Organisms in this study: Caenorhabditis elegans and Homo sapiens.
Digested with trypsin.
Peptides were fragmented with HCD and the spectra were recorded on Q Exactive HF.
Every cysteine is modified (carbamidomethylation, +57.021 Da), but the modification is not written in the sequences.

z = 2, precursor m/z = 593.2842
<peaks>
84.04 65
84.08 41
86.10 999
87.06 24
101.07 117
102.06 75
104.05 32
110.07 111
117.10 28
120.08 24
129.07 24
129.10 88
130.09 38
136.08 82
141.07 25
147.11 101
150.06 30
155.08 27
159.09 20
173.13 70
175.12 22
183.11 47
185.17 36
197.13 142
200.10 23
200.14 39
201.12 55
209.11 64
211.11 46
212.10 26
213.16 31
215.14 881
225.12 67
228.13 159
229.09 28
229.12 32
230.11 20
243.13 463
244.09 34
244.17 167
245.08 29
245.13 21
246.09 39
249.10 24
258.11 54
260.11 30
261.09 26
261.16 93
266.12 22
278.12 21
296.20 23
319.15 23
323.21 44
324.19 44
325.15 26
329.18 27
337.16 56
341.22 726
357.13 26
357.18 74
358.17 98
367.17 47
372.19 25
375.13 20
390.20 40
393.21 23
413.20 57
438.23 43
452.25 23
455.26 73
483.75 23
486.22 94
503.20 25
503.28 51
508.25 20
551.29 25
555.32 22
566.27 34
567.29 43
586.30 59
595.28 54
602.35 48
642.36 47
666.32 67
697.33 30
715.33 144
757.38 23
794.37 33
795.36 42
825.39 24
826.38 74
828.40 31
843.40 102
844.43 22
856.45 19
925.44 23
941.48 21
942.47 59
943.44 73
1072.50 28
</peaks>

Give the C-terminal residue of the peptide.
Methionine (M).

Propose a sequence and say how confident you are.
IEDLTQHAQM
Reliability: 0.98

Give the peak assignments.
immonium E-H2O 84.04
immonium L/I 86.10
immonium Q 101.07
immonium E 102.06
immonium M 104.05
immonium H 110.07
y1 150.06
int(AQ) 200.10
int(DL-CO) 201.12
int(HA) 209.11
int(TQ-H2O) 212.10
a2 215.14
b2-H2O 225.12
int(DL) 229.12
int(TQ) 230.11
b2 243.13
int(ED) 245.08
y2-H2O 260.11
y2-NH3 261.09
int(QH) 266.12
y2 278.12
int(QHA) 337.16
b3 358.17
int(TQH) 367.17
y4 486.22
y6 715.33
y7 828.40
y8-H2O 925.44
y8 943.44
y9 1072.50